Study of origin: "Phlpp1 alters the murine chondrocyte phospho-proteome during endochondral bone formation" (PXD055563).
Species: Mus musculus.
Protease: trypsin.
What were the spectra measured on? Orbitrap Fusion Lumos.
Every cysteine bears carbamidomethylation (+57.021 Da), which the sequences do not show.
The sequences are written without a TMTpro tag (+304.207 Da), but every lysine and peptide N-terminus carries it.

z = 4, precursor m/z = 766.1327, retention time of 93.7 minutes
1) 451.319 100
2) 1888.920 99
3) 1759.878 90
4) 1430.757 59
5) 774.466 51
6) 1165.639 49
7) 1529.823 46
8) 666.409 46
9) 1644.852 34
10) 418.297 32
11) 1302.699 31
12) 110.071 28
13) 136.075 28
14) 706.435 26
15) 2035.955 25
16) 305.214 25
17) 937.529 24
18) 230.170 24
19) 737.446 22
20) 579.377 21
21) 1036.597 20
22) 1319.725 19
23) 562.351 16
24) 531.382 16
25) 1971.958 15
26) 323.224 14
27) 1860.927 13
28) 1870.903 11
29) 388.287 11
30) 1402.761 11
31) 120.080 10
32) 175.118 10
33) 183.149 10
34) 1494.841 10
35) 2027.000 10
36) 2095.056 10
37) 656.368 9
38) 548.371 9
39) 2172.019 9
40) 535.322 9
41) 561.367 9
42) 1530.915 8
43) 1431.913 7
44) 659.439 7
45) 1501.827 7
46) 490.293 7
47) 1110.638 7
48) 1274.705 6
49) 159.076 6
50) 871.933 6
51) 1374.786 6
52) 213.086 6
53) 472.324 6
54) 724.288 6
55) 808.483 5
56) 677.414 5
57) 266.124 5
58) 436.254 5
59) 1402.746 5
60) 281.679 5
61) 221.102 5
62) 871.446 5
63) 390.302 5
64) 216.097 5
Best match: ILQDYVEHQVDDEMM(+15.99)SAASQK (confidence 50%); or ILQDYVEHQVDDEM(+15.99)MSAASQK (confidence 45%)
Peak assignments (top candidate): {"imm. H": 110.071, "imm. Y": 136.075, "int. SA": 159.076, "int. SQ": 216.097, "int. HQ": 266.124, "y(2)-NH3(2+)": 281.679, "cleaved tag": 305.214, "a(1)": 390.302, "b(1)": 418.297, "y(1)": 451.319, "b(2)": 531.382, "y(2)-H2O": 561.367, "y(2)-NH3": 562.351, "y(2)": 579.377, "b(3)": 659.439, "y(3)": 666.409, "y(4)": 737.446, "b(4)": 774.466, "y(5)": 808.483, "b(12)-NH3(2+)": 871.933, "b(5)": 937.529, "b(6)": 1036.597, "b(7)": 1165.639, "a(8)": 1274.705, "b(8)": 1302.699, "a(9)": 1402.761, "b(9)": 1430.757, "a(10)": 1501.827, "b(10)": 1529.823, "b(11)": 1644.852, "b(12)": 1759.878, "a(13)": 1860.927, "b(13)-H2O": 1870.903, "b(13)": 1888.920}